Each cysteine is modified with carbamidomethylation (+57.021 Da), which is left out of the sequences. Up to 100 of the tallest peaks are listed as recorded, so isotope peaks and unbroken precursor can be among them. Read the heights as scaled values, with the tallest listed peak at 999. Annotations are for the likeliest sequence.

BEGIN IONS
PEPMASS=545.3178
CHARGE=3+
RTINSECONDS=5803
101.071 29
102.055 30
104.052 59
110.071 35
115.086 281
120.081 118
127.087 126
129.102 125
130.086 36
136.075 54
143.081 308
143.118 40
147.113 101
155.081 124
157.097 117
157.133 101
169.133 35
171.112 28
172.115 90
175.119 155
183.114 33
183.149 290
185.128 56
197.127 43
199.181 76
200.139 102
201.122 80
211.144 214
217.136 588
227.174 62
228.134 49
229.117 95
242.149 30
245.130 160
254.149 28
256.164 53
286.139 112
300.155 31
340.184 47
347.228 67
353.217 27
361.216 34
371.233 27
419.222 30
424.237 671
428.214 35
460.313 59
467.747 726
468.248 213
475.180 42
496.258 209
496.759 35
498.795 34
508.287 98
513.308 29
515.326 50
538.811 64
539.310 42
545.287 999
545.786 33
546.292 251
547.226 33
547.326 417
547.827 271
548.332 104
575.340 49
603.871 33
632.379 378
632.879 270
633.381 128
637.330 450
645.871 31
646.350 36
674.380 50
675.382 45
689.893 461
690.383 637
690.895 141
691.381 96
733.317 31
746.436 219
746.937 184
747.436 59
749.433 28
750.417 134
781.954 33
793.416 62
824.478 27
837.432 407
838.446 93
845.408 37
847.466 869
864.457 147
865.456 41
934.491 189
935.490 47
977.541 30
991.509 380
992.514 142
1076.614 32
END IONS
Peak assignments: 175.12 [y1]; 515.33 [y4]; 547.33 [y9++]; 603.87 [y10++]; 632.38 [y11++]; 689.89 [y12++]; 746.44 [y13++]; 781.95 [y14++]; 143.08 [b2]; 256.16 [b3]; 428.21 [b5]; 1076.61 [y9-NH3]; 538.81 [y9-NH3++]; 115.09 [a2]; 286.14 [internal-LDG]; 300.16 [internal-ALD]; 101.07 [imm(Q)]; 539.31 [y9-NH3++ 13C]; 547.83 [y9++ 13C]; 548.33 [y9++ 13C2]; 632.88 [y11++ 13C]; 633.38 [y11++ 13C2]; 746.94 [y13++ 13C]; 747.44 [y13++ 13C2]
First choice: AALDGLPPLRDVIQR
Confidence: high, 99%
Competing matches: none in contention
Modified residues: none
Chemical formula: C72H124N22O21
Bond coverage: 8 of 14
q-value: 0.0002
Residues whose order the peaks leave open: P7-D11, V12-Q14
Further peaks fit a co-eluting peptide: VGPFDDISLK [z=2] - 147.11 [y1]; 157.10 [b2]; 254.15 [b3]; 347.23 [y3]; 460.31 [y4]; 575.34 [y5]; 837.43 [y7]; 934.49 [y8]; 991.51 [y9]

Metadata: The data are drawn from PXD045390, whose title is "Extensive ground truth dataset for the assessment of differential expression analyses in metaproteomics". Proteolysis: trypsin. Spectra were acquired by HCD fragmentation; the instrument was Orbitrap Exploris 480.